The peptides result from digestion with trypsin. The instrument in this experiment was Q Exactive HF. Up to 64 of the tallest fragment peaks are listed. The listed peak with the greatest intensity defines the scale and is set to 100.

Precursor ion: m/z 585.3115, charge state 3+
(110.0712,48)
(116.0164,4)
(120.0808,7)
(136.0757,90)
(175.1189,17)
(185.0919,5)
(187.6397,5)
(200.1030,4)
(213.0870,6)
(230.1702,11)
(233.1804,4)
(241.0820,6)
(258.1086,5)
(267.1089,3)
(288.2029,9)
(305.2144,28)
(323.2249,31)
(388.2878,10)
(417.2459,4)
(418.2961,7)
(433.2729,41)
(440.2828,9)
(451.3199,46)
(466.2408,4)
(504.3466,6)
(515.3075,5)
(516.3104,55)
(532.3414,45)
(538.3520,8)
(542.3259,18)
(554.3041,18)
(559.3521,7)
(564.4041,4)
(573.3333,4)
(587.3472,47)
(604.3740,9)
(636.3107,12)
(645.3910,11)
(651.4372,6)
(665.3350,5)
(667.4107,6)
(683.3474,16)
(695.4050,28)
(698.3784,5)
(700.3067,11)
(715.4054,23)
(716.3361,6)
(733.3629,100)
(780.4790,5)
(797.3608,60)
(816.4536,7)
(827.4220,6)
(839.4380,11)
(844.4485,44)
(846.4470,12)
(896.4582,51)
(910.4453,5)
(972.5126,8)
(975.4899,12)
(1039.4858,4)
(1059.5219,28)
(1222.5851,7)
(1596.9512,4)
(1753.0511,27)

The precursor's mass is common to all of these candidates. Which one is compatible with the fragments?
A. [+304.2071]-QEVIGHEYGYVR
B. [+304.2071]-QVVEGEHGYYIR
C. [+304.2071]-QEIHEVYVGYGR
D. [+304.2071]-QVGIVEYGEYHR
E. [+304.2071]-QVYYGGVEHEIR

E, sequence [+304.2071]-QVYYGGVEHEIR. b and y ions matched in the spectrum: 2 for A, 5 for B, 2 for C, 4 for D and 13 for E.

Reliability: confident, 99%
Peak annotations:
| m/z | ion |
|---|---|
| 110.0712 | imm(H) |
| 136.0757 | imm(Y) |
| 175.1189 | y1 |
| 288.2029 | y2 |
| 305.2144 | cleaved tag |
| 417.2459 | y3 |
| 433.2729 | b1 |
| 504.3466 | a2 |
| 532.3414 | b2 |
| 554.3041 | y4 |
| 665.3350 | y5-H2O |
| 667.4107 | a3 |
| 683.3474 | y5 |
| 695.4050 | b3 |
| 839.4380 | y7 |
| 896.4582 | y8 |
| 972.5126 | b6 |
| 1059.5219 | y9 |
| 1222.5851 | y10 |